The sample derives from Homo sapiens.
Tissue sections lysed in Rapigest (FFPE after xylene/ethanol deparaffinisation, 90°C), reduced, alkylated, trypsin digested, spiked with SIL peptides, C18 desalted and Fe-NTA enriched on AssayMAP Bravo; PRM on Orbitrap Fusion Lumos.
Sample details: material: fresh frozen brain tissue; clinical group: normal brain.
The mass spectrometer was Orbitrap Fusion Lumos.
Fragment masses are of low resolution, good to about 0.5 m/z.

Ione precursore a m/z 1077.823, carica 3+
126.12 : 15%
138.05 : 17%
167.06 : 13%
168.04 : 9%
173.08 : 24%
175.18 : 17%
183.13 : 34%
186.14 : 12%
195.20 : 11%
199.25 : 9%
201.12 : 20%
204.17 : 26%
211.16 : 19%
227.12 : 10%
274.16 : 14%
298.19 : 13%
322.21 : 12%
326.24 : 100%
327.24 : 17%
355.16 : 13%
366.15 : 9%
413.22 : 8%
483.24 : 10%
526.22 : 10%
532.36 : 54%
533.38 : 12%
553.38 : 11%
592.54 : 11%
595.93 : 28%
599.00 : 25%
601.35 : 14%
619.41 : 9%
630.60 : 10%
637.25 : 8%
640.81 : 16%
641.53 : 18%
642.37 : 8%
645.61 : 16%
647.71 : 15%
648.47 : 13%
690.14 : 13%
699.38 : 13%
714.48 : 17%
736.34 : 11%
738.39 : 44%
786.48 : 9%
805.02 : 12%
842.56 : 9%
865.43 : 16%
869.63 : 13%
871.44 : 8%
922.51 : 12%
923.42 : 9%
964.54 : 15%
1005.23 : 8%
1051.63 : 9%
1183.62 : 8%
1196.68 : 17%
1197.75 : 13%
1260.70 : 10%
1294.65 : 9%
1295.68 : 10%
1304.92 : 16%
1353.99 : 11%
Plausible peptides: unknown
Observed mass: 3230.447 Da